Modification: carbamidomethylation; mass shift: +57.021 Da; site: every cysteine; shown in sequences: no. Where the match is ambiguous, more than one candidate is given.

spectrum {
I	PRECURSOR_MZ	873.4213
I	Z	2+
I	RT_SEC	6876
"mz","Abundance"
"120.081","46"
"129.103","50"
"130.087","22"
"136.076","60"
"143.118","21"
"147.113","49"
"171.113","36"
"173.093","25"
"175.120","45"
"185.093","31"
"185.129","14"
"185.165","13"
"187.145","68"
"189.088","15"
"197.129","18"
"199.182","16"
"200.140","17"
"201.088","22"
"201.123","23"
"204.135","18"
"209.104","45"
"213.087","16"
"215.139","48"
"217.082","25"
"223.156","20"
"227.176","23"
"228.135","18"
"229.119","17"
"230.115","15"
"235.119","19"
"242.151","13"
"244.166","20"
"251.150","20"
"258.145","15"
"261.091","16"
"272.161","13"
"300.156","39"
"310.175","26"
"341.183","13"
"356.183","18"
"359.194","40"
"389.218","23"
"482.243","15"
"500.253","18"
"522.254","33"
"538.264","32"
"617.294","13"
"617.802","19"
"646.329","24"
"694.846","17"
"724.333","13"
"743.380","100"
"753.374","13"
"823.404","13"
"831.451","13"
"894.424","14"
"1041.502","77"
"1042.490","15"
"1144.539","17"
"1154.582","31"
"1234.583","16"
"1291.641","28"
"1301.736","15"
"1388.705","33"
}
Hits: {"EMPPHIFAVADEAYR": 0.99}
Modified residues: none
Calculated monoisotopic mass: 1744.8243 Da
Precursor mass error: +2.2 ppm
Cleavages seen: 10 of 14
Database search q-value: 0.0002
Protein match: Non-muscle myosin heavy chain II (nmy-2, Q22869)
Residues the ladder does not order: E1-M2, A10-D11, E12-Y14
Marked peaks: 743.380 -> y13²⁺; 1041.502 -> y9; 136.076 -> imm(Y); 120.081 -> imm(F); 175.120 -> y1; 1388.705 -> y12; 538.264 -> y4; 1154.582 -> y10; 1291.641 -> y11; 646.329 -> y11²⁺; 389.218 -> int FAVA; 694.846 -> y12²⁺; 261.091 -> b2; 894.424 -> y8; 242.151 -> int AVA; 823.404 -> y7; 724.333 -> y6

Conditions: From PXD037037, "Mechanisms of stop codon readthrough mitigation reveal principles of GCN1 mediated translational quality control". Organisms in this study: Caenorhabditis elegans and Homo sapiens. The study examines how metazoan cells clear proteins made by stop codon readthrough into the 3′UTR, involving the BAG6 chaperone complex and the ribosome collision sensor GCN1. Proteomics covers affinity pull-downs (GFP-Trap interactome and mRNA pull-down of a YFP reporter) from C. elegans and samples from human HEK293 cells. Proteolysis: trypsin. Instrument: Q Exactive HF; fragmentation: HCD.